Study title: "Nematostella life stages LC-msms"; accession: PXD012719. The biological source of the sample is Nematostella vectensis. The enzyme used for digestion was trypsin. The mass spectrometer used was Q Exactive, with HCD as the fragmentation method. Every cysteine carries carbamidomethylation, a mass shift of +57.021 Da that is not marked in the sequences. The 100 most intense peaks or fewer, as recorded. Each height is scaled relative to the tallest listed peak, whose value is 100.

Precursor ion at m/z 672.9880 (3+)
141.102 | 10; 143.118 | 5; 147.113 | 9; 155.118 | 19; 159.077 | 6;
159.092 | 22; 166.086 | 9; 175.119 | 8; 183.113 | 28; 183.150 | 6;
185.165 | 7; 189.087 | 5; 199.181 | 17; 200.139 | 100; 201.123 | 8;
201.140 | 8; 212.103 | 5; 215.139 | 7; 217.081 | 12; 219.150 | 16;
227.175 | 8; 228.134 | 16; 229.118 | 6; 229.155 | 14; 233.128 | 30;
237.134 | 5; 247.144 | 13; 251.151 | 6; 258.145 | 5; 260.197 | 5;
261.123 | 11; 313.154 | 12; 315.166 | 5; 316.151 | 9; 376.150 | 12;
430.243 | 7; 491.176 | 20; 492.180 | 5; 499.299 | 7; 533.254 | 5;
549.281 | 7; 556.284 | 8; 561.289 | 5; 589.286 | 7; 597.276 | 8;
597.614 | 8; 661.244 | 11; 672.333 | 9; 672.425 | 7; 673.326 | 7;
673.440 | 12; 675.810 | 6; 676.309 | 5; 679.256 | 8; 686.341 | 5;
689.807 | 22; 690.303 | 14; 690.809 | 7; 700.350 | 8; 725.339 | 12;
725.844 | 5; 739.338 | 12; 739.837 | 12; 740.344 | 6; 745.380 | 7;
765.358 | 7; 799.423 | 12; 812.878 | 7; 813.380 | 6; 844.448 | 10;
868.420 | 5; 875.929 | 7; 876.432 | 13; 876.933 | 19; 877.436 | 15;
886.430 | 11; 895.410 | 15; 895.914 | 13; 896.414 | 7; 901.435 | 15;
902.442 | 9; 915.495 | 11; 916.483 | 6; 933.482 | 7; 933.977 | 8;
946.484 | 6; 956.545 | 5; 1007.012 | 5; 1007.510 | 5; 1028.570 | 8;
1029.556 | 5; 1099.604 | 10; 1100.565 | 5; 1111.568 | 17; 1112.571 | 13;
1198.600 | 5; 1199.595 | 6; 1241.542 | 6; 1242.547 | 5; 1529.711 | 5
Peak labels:
166.086 → y1
313.154 → y2
549.281 → y4
686.341 → y5
901.435 → y7
1111.568 → y9
556.284 → y9^2
1198.600 → y10
1529.711 → y13
765.358 → y13^2
895.410 → y15^2
597.276 → y15^3
228.134 → b2
200.139 → a2
376.150 → PYD internal
491.176 → PYDD internal
679.256 → PYDDTS internal
700.350 → PISQHH internal
201.140 → a2+i
492.180 → PYDD internal+i
597.614 → y15^3+i
895.914 → y15^2+i
896.414 → y15^2+2i
902.442 → y7+i
1112.571 → y9+i
1199.595 → y10+i
Assignment: NLPYDDTSPISQHHVFF
Conf.: near certain, 99%
Modifications: none
Chemical formula: C93H129N23O28
Mass error: +2.2 ppm
Bonds covered: 9 of 16
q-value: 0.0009
Peptide ends: one end was not made by the enzyme